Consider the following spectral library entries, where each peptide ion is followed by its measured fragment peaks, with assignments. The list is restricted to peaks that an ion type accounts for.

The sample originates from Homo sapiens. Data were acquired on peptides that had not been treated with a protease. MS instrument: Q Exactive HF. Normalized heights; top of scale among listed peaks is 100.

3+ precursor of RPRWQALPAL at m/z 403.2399
86.097 / 87 imm(L/I)
132.102 / 47 y1
724.400 / 7 b5
795.439 / 41 b6
880.527 / 51 a7
908.522 / 100 b7
1005.576 / 66 b8
1048.615 / 51 a9
1076.617 / 45 b9
Posterior probability: 0.90

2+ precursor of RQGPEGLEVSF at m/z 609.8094
86.097 / 12 imm(L/I)
101.071 / 1 imm(Q)
102.056 / 4 imm(E)
120.081 / 15 imm(F)
159.113 / 3 int. VS-CO
166.087 / 26 y1
171.113 / 1 int. GL
187.108 / 5 int. VS
235.108 / 2 y2-H2O
243.135 / 1 int. LE
253.119 / 35 y2
285.168 / 1 b2
474.750 / 2 b9-H2O 2+
568.284 / 6 b5
625.308 / 8 b6
710.394 / 4 a7
738.394 / 22 b7
839.437 / 5 a8
850.403 / 1 b8-NH3
867.433 / 100 b8
938.507 / 10 a9
966.502 / 37 b9
1053.537 / 10 b10
Posterior probability: 0.99